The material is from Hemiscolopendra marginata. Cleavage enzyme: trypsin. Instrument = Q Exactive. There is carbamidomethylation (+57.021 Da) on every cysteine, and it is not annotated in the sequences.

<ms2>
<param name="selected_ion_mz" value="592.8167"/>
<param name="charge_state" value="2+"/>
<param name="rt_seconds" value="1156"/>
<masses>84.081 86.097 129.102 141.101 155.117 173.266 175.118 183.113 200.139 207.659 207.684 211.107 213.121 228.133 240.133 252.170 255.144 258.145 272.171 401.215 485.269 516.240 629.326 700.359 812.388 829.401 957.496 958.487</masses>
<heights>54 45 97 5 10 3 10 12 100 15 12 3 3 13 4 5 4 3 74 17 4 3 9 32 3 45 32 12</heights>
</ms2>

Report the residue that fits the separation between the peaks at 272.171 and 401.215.
Gap 129.044: glutamate (E), residue mass 129.043.

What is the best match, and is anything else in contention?
NIKEAIDEPR [99%]

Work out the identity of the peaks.
175.118  y1
272.171  y2
401.215  y3
516.240  y4
629.326  y5
700.359  y6
829.401  y7
957.496  y8
228.133  b2
485.269  b4
255.144  y2-NH3
211.107  b2-NH3
200.139  a2
240.133  int. KE-H2O
258.145  int. KE
84.081  K-NH3 immonium
86.097  L/I immonium

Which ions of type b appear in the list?
b2 and b4.

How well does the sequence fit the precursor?
Computed m/z 592.8171, giving -0.7 ppm error.

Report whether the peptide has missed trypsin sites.
1; cleavage was missed after K3.

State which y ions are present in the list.
y1, y2, y3, y4, y5, y6, y7 and y8.